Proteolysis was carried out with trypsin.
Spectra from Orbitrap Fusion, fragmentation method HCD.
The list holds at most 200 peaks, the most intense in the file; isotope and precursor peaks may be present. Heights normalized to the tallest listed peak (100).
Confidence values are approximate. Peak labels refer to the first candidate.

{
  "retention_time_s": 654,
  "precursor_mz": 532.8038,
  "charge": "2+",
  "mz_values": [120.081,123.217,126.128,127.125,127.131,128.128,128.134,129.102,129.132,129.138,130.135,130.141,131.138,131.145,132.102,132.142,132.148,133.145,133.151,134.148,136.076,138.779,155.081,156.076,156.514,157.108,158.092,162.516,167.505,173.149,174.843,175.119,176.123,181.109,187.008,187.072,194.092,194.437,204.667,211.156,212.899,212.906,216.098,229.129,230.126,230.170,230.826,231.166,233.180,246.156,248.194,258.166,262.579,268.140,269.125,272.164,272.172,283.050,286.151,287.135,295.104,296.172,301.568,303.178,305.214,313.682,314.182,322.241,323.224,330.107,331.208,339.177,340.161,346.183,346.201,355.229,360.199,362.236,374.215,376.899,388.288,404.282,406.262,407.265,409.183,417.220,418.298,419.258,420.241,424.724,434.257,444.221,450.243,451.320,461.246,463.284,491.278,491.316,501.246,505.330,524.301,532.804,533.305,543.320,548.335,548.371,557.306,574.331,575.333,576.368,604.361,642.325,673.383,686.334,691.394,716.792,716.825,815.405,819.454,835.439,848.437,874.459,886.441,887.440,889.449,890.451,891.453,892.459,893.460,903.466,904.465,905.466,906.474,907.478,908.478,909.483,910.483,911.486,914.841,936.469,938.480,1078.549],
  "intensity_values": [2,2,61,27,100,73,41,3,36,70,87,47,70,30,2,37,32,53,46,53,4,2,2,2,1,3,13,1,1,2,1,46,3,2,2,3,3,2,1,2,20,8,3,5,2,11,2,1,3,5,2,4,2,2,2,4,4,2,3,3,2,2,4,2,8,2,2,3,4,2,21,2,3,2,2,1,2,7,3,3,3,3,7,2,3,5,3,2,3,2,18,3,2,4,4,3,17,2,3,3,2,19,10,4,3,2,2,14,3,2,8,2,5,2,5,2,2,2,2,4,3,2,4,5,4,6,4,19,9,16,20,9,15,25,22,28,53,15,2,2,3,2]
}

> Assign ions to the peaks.
m/z 175.12: y1+ +R
m/z 246.16: y2+ +A
m/z 374.22: y3+ +Q
m/z 461.25: y4+ +S
m/z 574.33: y5+ +L
m/z 362.24: b1+ +(+304.21)-G
m/z 491.28: b2+ +E
m/z 604.36: b3+ +L
m/z 691.39: b4+ +S
m/z 819.45: b5+ +Q
m/z 157.11: y1-H2O+
m/z 158.09: y1-NH3+
m/z 229.13: y2-NH3+
m/z 444.22: y4-NH3+
m/z 557.31: y5-NH3+
m/z 673.38: b4-H2O+
m/z 463.28: a2+
m/z 576.37: a3+
m/z 532.80: prec++
m/z 269.13: internal SQA-H2O
m/z 287.14: internal SQA
m/z 305.21: whole tag
m/z 126.13: tag reporter
m/z 127.13: tag reporter
m/z 127.13: tag reporter
m/z 128.13: tag reporter
m/z 128.13: tag reporter
m/z 129.13: tag reporter
m/z 129.14: tag reporter
m/z 130.14: tag reporter
m/z 130.14: tag reporter
m/z 131.14: tag reporter
m/z 131.15: tag reporter
m/z 132.14: tag reporter
m/z 132.15: tag reporter
m/z 133.15: tag reporter
m/z 133.15: tag reporter
m/z 134.15: tag reporter
m/z 176.12: y1+ iso1
m/z 533.31: prec++ iso1
m/z 575.33: y5+ iso1

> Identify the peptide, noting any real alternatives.
(+304.21)-GELSQAR (prob. 0.98)